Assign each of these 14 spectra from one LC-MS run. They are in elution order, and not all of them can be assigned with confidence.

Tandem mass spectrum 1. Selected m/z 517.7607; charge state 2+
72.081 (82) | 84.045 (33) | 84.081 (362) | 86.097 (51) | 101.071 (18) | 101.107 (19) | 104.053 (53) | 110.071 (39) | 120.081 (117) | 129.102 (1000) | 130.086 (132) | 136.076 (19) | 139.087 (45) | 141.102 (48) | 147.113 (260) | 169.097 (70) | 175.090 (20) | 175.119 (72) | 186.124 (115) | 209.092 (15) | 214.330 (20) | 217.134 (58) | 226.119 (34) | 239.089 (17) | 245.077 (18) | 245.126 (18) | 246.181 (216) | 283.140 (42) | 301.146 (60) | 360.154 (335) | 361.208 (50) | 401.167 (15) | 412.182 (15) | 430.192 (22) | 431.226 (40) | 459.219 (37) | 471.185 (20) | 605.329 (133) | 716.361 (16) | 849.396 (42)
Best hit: GKDEPFDVK, almost certain, 99%
Precursor error: -1.1 ppm | Intensity explained: 82% | Backbone bonds with an ion: 5 of 8
Fragment annotation:
129.102: y1-H2O
84.081: immonium K-NH3
360.154: internal PFD
147.113: y1
246.181: y2
605.329: y5
130.086: y1-NH3
120.081: immonium F
186.124: b2
72.081: immonium V
169.097: b2-NH3
361.208: y3
849.396: y7
283.140: b3-H2O
459.219: internal PFDV
84.045: immonium E-H2O
430.192: b4
101.107: immonium K
716.361: y6-H2O
412.182: b4-H2O

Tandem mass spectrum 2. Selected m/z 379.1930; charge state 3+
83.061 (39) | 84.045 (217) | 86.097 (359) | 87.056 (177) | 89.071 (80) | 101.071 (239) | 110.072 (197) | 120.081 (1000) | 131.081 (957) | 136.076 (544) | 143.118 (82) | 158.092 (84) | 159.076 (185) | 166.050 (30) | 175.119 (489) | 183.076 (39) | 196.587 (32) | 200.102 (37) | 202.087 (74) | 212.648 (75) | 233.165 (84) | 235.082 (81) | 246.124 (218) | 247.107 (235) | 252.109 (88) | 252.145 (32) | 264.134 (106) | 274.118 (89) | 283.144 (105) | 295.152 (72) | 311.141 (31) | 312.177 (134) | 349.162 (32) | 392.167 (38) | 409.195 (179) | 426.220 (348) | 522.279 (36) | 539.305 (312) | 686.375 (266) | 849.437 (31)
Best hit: SAQYFINHR, almost certain, 99%
Precursor error: +0.1 ppm | Intensity explained: 82% | Backbone bonds with an ion: 7 of 8
Fragment annotation:
120.081: immonium F
131.081: a2
136.076: immonium Y
175.119: y1
86.097: immonium L/I
426.220: y3
539.305: y4
686.375: y5
101.071: immonium Q
84.045: immonium Q-NH3
110.072: immonium H
159.076: b2
409.195: y3-NH3
87.056: immonium N
312.177: y2
283.144: internal YF-CO
252.109: internal NH
158.092: y1-NH3
295.152: y2-NH3
200.102: internal AQ
522.279: y4-NH3
311.141: internal YF
849.437: y6

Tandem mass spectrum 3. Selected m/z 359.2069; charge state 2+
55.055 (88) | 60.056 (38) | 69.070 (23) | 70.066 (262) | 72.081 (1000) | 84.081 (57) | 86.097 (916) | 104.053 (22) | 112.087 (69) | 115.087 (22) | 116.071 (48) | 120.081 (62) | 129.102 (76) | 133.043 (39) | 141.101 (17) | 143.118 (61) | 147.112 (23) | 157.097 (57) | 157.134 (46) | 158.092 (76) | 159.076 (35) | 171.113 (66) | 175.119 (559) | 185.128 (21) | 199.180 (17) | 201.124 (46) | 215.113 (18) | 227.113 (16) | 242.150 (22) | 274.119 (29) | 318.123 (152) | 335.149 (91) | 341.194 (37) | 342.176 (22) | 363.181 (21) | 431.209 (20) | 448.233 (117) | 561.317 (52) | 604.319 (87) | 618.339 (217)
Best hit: IGAIMGR, highly likely, 95%
Precursor error: -1.5 ppm | Intensity explained: 41% | Backbone bonds with an ion: 5 of 6
Fragment annotation:
86.097: immonium L/I
175.119: y1
604.319: y6
158.092: y1-NH3
112.087: immonium R-NH3
171.113: b2
143.118: a2
242.150: b3
104.053: immonium M
363.181: y3
215.113: y2-NH3

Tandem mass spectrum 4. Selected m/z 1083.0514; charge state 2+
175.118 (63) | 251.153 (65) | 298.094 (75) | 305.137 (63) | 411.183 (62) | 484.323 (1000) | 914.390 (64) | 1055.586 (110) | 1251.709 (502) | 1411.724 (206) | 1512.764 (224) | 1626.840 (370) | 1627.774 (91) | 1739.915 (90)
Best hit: KC(+57.02)HLNTC(+57.02)PVGVATQDPVLR, highly likely, 90%
Precursor error: +0.1 ppm | Intensity explained: 93% | Backbone bonds with an ion: 8 of 18
Fragment annotation:
484.323: y4
1251.709: y12
1626.840: y15
1512.764: y14
1411.724: y13
1055.586: y10
1739.915: y16
298.094: internal C(+57.02)H
914.390: b7
175.118: y1
411.183: internal C(+57.02)HL

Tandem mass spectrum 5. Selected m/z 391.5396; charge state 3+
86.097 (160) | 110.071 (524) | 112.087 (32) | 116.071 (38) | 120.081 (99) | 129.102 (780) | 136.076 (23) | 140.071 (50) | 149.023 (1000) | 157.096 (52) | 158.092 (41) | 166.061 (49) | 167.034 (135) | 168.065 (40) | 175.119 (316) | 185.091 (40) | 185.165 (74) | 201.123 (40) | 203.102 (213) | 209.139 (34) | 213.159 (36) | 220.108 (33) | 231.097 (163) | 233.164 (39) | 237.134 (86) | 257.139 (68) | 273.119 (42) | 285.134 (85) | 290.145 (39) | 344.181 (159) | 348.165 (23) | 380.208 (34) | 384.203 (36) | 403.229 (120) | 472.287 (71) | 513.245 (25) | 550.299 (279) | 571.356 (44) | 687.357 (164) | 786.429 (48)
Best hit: GVTEVHFLDR, almost certain, 99%
Precursor error: -1.4 ppm | Intensity explained: 68% | Backbone bonds with an ion: 7 of 9
Fragment annotation:
129.102: a2
110.071: immonium H
175.119: y1
550.299: y4
203.102: internal TE-CO
687.357: y5
231.097: internal TE
86.097: immonium L/I
344.181: y5^2
403.229: y3
120.081: immonium F
237.134: internal VH
285.134: internal HF
257.139: internal HF-CO
157.096: b2
786.429: y6
273.119: y2-NH3
158.092: y1-NH3
201.123: internal VT
290.145: y2
384.203: internal VHF
209.139: internal VH-CO
112.087: immonium R-NH3
513.245: internal EVHF

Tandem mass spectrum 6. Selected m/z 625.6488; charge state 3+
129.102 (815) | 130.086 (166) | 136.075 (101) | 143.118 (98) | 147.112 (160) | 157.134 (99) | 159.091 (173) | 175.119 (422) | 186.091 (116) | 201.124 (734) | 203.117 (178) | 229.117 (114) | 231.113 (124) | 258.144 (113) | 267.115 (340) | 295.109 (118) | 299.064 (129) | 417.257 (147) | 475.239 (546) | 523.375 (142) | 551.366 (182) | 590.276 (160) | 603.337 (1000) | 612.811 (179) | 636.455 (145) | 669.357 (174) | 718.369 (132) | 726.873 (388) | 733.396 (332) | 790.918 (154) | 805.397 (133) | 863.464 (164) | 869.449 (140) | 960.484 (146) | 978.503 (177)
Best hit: M(+15.99)FDIHRVEIDWGGRK, almost certain, 99%
Precursor error: -0.6 ppm | Intensity explained: 45% | Backbone bonds with an ion: 7 of 14
Fragment annotation:
603.337: y5
129.102: y1-H2O
267.115: a2
733.396: y12^2
159.091: immonium W
130.086: y1-NH3
147.112: y1
790.918: y13^2
417.257: y4
960.484: y8
718.369: y6
231.113: b2-CH4SO
295.109: b2

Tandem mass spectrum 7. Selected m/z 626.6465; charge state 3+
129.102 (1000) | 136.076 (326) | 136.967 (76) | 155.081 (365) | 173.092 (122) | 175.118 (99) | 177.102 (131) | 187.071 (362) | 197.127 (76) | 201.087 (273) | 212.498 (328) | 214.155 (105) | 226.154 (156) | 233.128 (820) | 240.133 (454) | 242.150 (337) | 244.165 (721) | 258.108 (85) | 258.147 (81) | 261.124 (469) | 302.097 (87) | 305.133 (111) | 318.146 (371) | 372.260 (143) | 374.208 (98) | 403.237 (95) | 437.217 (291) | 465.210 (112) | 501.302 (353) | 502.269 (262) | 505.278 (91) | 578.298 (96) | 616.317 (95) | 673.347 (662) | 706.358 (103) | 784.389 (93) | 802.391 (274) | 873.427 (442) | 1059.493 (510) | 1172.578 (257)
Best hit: FGPYLQLGEAEGDEKPK, almost certain, 99%
Precursor error: -1.6 ppm | Intensity explained: 85% | Backbone bonds with an ion: 10 of 16
Fragment annotation:
129.102: y1-H2O
233.128: internal PY-CO
244.165: y2
673.347: y6
1059.493: y10
261.124: internal PY
873.427: y8
318.146: internal GPY
155.081: internal GP
187.071: internal GE
501.302: y4
242.150: y4-H2O^2
136.076: immonium Y
437.217: y8^2
802.391: y7
201.087: internal EA
502.269: internal PYLQ
1172.578: y11
226.154: y2-H2O
372.260: y3
177.102: a2
173.092: internal EA-CO
465.210: b4
706.358: b6
374.208: internal PYL
578.298: b5
784.389: y7-H2O
302.097: internal EGD
258.108: internal GEA

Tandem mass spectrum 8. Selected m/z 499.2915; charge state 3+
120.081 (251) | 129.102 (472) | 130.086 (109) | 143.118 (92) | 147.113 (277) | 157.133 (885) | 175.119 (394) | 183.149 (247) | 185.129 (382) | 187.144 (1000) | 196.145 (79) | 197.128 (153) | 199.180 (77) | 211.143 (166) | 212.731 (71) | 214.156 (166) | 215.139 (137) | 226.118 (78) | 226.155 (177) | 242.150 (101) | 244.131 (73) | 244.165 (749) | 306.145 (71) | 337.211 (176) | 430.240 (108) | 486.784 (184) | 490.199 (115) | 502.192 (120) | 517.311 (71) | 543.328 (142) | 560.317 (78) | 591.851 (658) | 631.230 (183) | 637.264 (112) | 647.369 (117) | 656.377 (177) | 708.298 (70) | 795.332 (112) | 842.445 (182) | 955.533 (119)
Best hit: ALEPLLADRLTQR, almost certain, 99%
Precursor error: +0.6 ppm | Intensity explained: 59% | Backbone bonds with an ion: 8 of 12
Fragment annotation:
187.144: internal LT-CO
157.133: a2
591.851: y10^2
175.119: y1
185.129: b2
183.149: internal PL-CO
486.784: y8^2
842.445: y7-NH3
656.377: y11^2
337.211: y5^2
211.143: internal PL
197.128: internal LT-H2O
543.328: y9^2
215.139: internal LT
955.533: y8-NH3
647.369: y11-H2O^2
430.240: y7^2
517.311: y4

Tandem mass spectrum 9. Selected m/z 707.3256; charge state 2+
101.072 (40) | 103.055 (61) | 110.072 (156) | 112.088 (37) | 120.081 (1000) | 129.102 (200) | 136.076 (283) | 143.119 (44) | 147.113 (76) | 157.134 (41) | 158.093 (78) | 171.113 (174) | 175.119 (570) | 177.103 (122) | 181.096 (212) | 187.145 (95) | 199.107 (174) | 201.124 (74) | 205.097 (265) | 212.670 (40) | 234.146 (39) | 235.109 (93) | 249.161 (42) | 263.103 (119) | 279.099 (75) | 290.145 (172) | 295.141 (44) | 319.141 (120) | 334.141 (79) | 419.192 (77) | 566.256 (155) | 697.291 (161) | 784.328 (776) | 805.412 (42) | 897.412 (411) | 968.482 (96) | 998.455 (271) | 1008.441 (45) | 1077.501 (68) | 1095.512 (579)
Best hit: FGNPTISMFEDR, almost certain, 99%
Precursor error: -2.0 ppm | Intensity explained: 76% | Backbone bonds with an ion: 10 of 11
Fragment annotation:
120.081: immonium F
784.328: y6
1095.512: y9
175.119: y1
897.412: y7
998.455: y8
205.097: b2
181.096: internal PT-H2O
171.113: internal PT-CO
199.107: internal PT
290.145: y2
697.291: y5
566.256: y4
177.103: a2
319.141: b3
158.093: y1-NH3
419.192: y3
201.124: internal IS
1077.501: y9-H2O
112.088: immonium R-NH3

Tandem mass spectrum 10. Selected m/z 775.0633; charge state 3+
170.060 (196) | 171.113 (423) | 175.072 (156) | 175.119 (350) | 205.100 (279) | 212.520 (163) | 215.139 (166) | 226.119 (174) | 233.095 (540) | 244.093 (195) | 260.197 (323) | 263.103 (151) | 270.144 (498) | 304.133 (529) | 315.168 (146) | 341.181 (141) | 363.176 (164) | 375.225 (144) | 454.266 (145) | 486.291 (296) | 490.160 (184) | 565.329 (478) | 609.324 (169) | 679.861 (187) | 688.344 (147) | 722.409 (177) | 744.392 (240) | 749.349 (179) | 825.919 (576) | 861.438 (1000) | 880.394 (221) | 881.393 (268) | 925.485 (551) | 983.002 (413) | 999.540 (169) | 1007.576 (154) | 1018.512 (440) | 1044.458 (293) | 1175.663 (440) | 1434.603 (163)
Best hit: SSIADKAYENDLEALLQMRR, almost certain, 99%
Precursor error: +1.8 ppm | Intensity explained: 48% | Backbone bonds with an ion: 10 of 19
Fragment annotation:
861.438: y14^2
825.919: y13^2
925.485: y15^2
270.144: b3-H2O
565.329: y9^2
1018.512: y17^2
983.002: y16^2
175.119: y1
744.392: y12^2
244.093: internal EN
679.861: y11^2
999.540: y8-NH3
175.072: b2
315.168: internal ADK
341.181: b4-H2O

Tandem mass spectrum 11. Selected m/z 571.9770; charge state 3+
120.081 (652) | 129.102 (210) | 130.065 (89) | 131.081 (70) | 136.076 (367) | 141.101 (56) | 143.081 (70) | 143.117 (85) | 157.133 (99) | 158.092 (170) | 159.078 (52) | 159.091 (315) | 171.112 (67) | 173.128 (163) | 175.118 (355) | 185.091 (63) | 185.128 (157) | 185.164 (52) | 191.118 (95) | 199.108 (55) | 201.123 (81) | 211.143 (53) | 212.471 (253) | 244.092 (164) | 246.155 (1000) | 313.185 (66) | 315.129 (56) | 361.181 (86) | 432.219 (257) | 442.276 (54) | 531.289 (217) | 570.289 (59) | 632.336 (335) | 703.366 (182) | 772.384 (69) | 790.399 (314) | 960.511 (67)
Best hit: AADQLAALGLSATVADAR, almost certain, 99%
Precursor error: +2.0 ppm | Intensity explained: 65% | Backbone bonds with an ion: 11 of 17
Fragment annotation:
246.155: y2
175.118: y1
632.336: y6
790.399: y8
432.219: y4
531.289: y5
703.366: y7
158.092: y1-NH3
244.092: internal DQ
173.128: internal LS-CO
185.128: internal LA
157.133: internal LA-CO
361.181: y3
143.117: internal LG-CO
201.123: internal LS
131.081: internal SA-CO
143.081: b2
772.384: y8-H2O
960.511: y10
171.112: internal LG
313.185: internal QLA
570.289: b6
315.129: internal ADQ
159.078: internal SA

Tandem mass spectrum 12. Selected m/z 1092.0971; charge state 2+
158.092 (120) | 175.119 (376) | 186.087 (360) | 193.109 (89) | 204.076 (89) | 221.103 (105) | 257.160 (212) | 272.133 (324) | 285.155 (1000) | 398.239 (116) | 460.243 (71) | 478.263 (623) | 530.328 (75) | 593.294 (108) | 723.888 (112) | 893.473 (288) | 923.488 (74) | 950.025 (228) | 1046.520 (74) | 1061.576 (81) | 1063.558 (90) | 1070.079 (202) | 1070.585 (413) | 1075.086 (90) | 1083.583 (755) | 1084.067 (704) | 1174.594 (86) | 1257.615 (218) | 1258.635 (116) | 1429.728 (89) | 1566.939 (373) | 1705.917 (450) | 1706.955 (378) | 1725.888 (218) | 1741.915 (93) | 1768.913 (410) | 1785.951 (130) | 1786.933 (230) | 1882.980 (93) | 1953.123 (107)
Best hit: NAVLPIEAAIQSNLRDTTTR, highly likely, 90%
Precursor error: +4.1 ppm | Intensity explained: 62% | Backbone bonds with an ion: 8 of 19
Fragment annotation:
285.155: b3
1083.583: parent-NH3^2
478.263: y4
1705.917: b16
1768.913: y16-NH3
175.119: y1
186.087: b2
272.133: internal RD
893.473: y16^2
950.025: y17^2
257.160: a3
1785.951: y16
158.092: a2
398.239: b4
723.888: y13^2
593.294: y5
1063.558: y9
1429.728: y13-NH3
1174.594: y10-NH3
1046.520: y9-NH3
460.243: y4-H2O

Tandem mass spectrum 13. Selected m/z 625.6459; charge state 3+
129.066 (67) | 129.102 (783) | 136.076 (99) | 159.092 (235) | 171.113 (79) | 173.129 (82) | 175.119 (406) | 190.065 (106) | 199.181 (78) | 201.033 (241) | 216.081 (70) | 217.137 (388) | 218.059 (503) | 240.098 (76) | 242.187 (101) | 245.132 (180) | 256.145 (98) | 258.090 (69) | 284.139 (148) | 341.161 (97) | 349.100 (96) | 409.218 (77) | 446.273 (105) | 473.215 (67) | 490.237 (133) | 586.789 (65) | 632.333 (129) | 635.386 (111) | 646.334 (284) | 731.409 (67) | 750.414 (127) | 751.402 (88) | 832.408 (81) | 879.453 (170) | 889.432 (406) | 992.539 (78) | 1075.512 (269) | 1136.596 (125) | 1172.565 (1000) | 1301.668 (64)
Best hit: GC(+57.02)MIIKPWGWGVWER, almost certain, 99%
Precursor error: +2.1 ppm | Intensity explained: 63% | Backbone bonds with an ion: 9 of 14
Fragment annotation:
1172.565: y9
218.059: b2
175.119: y1
889.432: y7
217.137: internal MI-CO
646.334: y5
1075.512: y8
159.092: immonium W
245.132: internal MI
284.139: internal PW
490.237: y3
190.065: a2
242.187: internal IK
256.145: internal PW-CO
341.161: internal PWG
349.100: b3
832.408: y6
473.215: y3-NH3
586.789: y9^2
Looks chimeric with: IGSIEDLIAYR/2 at m/z 625.34, with b2 171.113, y3 409.218, y5 635.386, y6 750.414, y7 879.453, y8 992.539, y10 1136.596

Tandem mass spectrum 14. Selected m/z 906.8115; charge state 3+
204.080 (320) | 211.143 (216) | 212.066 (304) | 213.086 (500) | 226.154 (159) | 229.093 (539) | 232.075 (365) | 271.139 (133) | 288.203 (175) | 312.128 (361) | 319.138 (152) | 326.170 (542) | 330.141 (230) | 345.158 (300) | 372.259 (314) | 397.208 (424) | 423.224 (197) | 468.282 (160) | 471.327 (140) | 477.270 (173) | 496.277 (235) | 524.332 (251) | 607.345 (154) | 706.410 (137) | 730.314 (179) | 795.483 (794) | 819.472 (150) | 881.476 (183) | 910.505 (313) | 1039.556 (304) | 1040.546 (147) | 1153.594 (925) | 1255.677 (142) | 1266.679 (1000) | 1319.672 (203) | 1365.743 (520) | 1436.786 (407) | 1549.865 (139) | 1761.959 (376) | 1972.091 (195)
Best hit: C(+57.02)ALQDAASVSGLLITTEAM(+15.99)IADVPKK, about even, 60%; none of these, about even, 40%
Fragment annotation:
232.075: b2
204.080: a2
372.259: y3
345.158: b3
1319.672: y12
730.314: b7
1255.677: y12-CH4SO
471.327: y4

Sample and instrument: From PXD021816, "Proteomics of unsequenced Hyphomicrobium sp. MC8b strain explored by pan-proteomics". The specimen is from Hyphomicrobium sp. MC8b. Sample details: strain: MC8b; material: cells; medium: mineral minimal medium; time: exponential phase; genome: PRJEB40967. Proteolysis: trypsin. Data were collected on Q Exactive HF.